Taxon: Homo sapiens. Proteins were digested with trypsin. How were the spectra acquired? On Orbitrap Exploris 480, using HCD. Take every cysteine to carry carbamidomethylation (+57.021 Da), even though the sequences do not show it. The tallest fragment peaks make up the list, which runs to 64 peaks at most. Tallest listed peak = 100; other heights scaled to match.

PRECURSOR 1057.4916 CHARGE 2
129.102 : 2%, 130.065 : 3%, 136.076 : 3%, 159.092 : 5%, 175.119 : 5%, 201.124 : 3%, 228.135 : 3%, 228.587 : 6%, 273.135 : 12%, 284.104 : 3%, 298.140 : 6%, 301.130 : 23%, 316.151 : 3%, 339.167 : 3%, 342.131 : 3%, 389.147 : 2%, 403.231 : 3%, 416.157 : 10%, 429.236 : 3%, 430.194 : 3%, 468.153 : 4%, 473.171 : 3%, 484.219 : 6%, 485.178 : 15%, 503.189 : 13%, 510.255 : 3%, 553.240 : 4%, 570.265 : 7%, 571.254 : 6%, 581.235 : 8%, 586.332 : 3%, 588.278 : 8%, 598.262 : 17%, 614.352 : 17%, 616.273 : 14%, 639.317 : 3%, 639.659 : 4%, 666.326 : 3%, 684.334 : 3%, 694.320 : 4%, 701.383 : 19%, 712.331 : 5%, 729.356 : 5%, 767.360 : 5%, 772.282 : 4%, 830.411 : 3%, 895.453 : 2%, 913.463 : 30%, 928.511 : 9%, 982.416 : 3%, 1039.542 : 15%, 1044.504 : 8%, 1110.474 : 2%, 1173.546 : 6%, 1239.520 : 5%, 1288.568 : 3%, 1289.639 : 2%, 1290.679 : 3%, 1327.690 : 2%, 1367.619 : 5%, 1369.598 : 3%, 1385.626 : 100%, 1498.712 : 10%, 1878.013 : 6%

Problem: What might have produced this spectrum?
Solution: NWDSLIPDEMPDSPIQEK
Assignment confidence: very high, 99%

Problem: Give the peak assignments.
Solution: y5 (614.352), y6 (701.383), y8 (913.463), y9 (1044.504), y10 (1173.546), y11 (1288.568), y12 (1385.626), y13 (1498.712), b2 (301.130), b3 (416.157), b4 (503.189), b5 (616.273), b6 (729.356), y1-18 (129.102), y8-18 (895.453), y12-18 (1367.619), b2-17 (284.104), b4-18 (485.178), b5-18 (598.262), b6-17 (712.331), a2 (273.135), a5 (588.278), internal SL (201.124), internal DSL-18 (298.140), internal DSL (316.151), internal PDE (342.131), internal WDS (389.147), internal DSLI (429.236), internal PDEM (473.171), internal PDSPI (510.255), W immonium (159.092)

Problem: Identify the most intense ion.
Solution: Peak at m/z 1385.626, assigned y12: the last 12 residues (PDEMPDSPIQEK), charge 1+.